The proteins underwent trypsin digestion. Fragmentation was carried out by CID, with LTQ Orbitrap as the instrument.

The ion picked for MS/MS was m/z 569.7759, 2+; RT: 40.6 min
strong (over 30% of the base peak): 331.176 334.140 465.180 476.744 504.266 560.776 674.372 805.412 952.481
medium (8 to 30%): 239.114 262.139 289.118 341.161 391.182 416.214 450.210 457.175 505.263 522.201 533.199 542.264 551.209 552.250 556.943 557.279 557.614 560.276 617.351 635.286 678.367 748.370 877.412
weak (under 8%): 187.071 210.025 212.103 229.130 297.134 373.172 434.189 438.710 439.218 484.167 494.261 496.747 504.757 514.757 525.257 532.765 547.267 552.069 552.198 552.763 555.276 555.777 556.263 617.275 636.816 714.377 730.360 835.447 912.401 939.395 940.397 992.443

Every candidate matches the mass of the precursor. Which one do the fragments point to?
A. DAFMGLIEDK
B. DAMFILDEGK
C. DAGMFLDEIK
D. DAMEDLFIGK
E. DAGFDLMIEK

DAFMGLIEDK, candidate A.

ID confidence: 0.99
Fragment ions: b2 at 187.071; y2 at 262.139; b3 at 334.140; y3-H2O at 373.172; y3 at 391.182; b4 at 465.180; y8(2+) at 476.744; y4 at 504.266; b5 at 522.201; p-H2O(2+) at 560.776; b6-H2O at 617.275; y5 at 617.351; b6 at 635.286; y6 at 674.372; b7-H2O at 730.360; b7 at 748.370; y7 at 805.412; b8 at 877.412; y8 at 952.481; b9 at 992.443